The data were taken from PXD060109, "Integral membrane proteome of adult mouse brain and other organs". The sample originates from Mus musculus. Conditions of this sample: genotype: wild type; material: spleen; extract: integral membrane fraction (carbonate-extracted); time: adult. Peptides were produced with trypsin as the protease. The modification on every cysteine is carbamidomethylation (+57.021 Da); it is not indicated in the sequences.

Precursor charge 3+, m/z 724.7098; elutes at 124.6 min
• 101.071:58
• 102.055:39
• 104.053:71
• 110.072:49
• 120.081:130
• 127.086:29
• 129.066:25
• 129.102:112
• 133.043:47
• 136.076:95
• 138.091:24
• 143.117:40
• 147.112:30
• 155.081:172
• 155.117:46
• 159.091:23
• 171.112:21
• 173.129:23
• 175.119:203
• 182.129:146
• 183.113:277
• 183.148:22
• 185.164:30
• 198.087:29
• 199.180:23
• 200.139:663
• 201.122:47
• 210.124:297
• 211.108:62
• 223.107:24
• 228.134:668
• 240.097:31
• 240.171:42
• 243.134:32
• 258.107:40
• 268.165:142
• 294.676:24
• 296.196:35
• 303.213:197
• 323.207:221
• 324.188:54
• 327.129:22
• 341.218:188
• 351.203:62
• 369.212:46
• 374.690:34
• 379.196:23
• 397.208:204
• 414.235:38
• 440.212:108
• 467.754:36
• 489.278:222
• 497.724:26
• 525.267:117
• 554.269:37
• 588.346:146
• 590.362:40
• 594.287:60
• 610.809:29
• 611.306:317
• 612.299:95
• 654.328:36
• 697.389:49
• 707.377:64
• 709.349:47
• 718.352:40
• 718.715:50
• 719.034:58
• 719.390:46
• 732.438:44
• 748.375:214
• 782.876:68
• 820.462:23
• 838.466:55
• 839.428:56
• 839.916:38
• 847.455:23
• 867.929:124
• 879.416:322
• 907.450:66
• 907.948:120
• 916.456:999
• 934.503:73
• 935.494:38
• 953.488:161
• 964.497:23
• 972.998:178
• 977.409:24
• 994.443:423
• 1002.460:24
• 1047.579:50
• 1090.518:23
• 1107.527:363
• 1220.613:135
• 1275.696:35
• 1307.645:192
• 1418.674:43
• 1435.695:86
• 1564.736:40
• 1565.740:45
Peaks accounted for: y1+ = 175.119, y2+ = 303.213, y4+ = 489.278, y5+ = 588.346, y5++ = 294.676, y6+ = 748.375, y6++ = 374.690, y7+ = 879.416, y7++ = 440.212, y8+ = 994.443, y8++ = 497.724, y9+ = 1107.527, y9++ = 554.269, y10+ = 1220.613, y10++ = 610.809, y11+ = 1307.645, y11++ = 654.328, y12+ = 1435.695, y12++ = 718.352, y13+ = 1564.736, y13++ = 782.876, y15++ = 867.929, y16++ = 916.456, y16+++ = 611.306, y17++ = 972.998, b2+ = 228.134, b3+ = 341.218, y8-NH3+ = 977.409, y12-NH3+ = 1418.674, y12-H2O++ = 709.349, y16-H2O++ = 907.450, y16-NH3++ = 907.948, b2-H2O+ = 210.124, b2-NH3+ = 211.108, b3-H2O+ = 323.207, b3-NH3+ = 324.188, b6-H2O+ = 590.362, b9-H2O+ = 934.503, b10-H2O+ = 1047.579, b12-H2O+ = 1275.696, a1+ = 101.071, a2+ = 200.139, parent-NH3+++ = 719.034, PG-CO internal = 127.086, GL-CO internal = 143.117, PG internal = 155.081, GL internal = 171.112, SL-CO internal = 173.129, SL-H2O internal = 183.113, SL internal = 201.122, EQ-H2O internal = 240.097, LE internal = 243.134, EQ internal = 258.107, IPG internal = 268.165, PGLE internal = 397.208, VGEK internal = 414.235, PGLEQ internal = 525.267, PGLEQS internal = 612.299, imm E = 102.055, imm M = 104.053, imm C(cam) = 133.043, y13+ isotope = 1565.740
Candidate: QVIPGLEQSLLDMCVGEKR
Conf.: confident
Chemical formula: C92H158N26O30S2 | Intensity explained: 83% | Cleavages seen: 15 of 18 | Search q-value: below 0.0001 | Taxon: Mus musculus | Observed mass: 2171.108 Da | Stretches of unproven order: Q1-V2, G5-L6, G16-E17